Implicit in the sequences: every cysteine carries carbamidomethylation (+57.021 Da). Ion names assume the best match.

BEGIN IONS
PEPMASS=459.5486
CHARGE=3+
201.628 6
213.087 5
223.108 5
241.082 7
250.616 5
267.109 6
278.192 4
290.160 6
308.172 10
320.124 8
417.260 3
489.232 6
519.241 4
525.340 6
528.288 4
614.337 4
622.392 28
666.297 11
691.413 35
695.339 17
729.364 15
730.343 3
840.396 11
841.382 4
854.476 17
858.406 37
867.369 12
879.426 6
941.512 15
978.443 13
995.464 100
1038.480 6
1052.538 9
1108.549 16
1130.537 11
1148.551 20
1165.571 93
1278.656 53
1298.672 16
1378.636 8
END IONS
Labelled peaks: {"417.260": "y3", "528.288": "y4-NH3", "614.337": "y5-H3PO4", "729.364": "y6-H3PO4", "858.406": "y7-H3PO4", "995.464": "y8-H3PO4", "1108.549": "y9-H3PO4", "1165.571": "y10-H3PO4", "267.109": "internal HE", "308.172": "internal GIH"}
Best candidate: LGIHEDS[+79.9663]QNRK
Posterior probability: 98%
Not ruled out: -
Calculated mass: 1375.6245 Da | Explained intensity: 45% | Cleavages seen: 1 of 10 | Organism: Homo sapiens | Residues whose order the peaks leave open: L1-Q8, N9-K11

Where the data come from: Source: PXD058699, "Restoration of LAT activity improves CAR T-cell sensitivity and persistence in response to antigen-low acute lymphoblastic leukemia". The sample derives from Homo sapiens. The digesting enzyme was trypsin. What were the spectra measured on? Q Exactive HF-X. Fragment m/z values are singly charged equivalents where a charge could be assigned, and as recorded otherwise.